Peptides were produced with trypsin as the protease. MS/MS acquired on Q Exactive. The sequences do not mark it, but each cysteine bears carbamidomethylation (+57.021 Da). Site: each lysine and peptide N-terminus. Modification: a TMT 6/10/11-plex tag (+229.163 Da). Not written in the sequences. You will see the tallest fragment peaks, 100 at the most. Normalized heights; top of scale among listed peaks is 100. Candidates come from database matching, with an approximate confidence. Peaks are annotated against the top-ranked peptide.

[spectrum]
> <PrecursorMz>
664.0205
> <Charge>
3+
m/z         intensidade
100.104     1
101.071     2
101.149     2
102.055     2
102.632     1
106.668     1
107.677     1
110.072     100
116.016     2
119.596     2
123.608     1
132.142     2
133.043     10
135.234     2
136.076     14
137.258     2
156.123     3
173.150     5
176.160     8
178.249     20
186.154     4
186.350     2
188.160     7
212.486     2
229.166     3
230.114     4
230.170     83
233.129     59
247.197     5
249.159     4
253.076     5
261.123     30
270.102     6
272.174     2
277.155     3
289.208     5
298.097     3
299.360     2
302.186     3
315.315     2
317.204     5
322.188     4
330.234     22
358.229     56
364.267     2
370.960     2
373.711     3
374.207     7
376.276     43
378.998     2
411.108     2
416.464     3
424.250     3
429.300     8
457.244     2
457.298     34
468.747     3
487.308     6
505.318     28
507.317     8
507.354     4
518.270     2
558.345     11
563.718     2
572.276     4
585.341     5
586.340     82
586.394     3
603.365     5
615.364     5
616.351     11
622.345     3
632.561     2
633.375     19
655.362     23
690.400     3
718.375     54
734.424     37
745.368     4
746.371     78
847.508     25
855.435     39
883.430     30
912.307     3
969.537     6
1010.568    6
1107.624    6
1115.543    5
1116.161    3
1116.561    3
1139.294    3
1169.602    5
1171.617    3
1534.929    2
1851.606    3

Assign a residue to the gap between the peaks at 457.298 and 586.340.
The residue mass of glutamate (E) is 129.043, which matches the gap of 129.042.

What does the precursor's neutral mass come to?
1989.040 Da, which is the difference m/z − 1.00728 multiplied by 3.

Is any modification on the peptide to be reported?
The answer is no.

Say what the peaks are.
mz,ion
376.276,y1+
505.318,y2+
633.375,y3+
734.424,y4+
847.508,y5+
1010.568,y6+
1107.624,y7+
358.229,b1+
457.298,b2+
586.340,b3+
746.371,b4+
883.430,b5+
572.276,b7++
487.308,y2-H2O+
615.364,y3-H2O+
616.351,y3-NH3+
330.234,a1+
429.300,a2+
558.345,a3+
718.375,a4+
855.435,a5+
230.114,internal TQ
233.129,internal PY-CO
249.159,internal YL-CO
261.123,internal PY
270.102,internal CH-CO
277.155,internal YL
298.097,internal CH
374.207,internal PYL
101.071,Imm-Q
102.055,Imm-E
110.072,Imm-H
133.043,Imm-C(cam)
136.076,Imm-Y
230.170,cleaved tag

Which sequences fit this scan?
QVECHPYLTQEK
How sure: almost certain